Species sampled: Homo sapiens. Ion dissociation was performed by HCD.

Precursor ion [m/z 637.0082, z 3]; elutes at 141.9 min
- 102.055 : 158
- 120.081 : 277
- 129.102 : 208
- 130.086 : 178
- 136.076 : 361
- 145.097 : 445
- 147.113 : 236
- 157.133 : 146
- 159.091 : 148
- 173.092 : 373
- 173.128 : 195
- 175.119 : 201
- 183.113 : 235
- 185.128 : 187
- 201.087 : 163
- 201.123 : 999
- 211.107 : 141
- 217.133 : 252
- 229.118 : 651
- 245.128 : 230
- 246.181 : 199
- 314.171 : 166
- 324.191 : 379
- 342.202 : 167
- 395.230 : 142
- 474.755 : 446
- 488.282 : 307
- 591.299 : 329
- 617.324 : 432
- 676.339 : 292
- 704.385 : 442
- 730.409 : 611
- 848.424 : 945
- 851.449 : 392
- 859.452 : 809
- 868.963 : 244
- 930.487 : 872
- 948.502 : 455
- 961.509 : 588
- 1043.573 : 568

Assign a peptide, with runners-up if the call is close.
{"TALQRYDLPFITDEVK": "99%"}

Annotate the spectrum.
immonium E 102.055
immonium F 120.081
y1-H2O 129.102
y1-NH3 130.086
immonium Y 136.076
a2 145.097
y1 147.113
internal-AL-CO 157.133
b2 173.092
internal-AL 185.128
internal-DL-CO 201.123
internal-PF-CO 217.133
internal-DL 229.118
internal-PF 245.128
y2 246.181
y8++ 474.755
y5 591.299
y6 704.385
b7 848.424
y7 851.449
y14++ 868.963
y8-H2O 930.487
y8 948.502
b8 961.509
y9-H2O 1043.573